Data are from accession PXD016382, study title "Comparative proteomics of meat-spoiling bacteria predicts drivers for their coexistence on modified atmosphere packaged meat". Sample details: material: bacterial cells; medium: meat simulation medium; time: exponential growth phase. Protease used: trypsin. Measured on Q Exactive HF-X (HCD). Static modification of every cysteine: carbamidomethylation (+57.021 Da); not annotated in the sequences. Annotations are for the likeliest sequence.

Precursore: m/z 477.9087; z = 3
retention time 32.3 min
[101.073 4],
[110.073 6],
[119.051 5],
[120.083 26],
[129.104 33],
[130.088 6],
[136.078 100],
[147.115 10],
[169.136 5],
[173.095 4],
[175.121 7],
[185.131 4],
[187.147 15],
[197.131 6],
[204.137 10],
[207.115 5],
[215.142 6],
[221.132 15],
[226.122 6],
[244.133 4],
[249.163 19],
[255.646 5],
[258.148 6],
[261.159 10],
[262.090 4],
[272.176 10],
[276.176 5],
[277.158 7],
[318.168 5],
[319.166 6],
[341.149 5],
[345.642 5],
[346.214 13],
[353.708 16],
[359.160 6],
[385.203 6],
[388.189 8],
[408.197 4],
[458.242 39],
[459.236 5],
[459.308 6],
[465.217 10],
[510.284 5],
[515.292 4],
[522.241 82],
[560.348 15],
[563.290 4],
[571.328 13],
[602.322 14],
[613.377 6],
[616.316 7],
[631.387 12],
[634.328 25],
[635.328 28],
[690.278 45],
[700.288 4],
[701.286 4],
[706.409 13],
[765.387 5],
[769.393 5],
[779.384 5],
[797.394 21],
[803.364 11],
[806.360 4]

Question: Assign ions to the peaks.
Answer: 120.083 (imm. F); 129.104 (y1-H2O+); 130.088 (y1-NH3+); 136.078 (imm. Y); 147.115 (y1+); 173.095 (int TA); 244.133 (y2-NH3+); 249.163 (int YL-CO); 261.159 (y2+); 262.090 (int M[+15.9949]N); 276.176 (b2+); 277.158 (int YL); 318.168 (y6++); 359.160 (int GETA); 408.197 (y3+); 458.242 (y5-CH4SO+); 465.217 (y4+); 522.241 (y5+); 563.290 (b5+); 571.328 (y6-CH4SO+); 616.316 (b6-H2O+); 634.328 (b6+); 635.328 (y6+); 769.393 (a7+); 779.384 (b7-H2O+); 797.394 (b7+)

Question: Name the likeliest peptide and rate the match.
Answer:
#1 FKGETAYLGGM[+15.9949]NK | 0.99
Likely also present: SERDSDIATIAQK/3 at m/z 478.59, with 346.214 (y3+); 560.348 (y5+); 631.387 (y6+); 690.278 (b6+); 803.364 (b7+)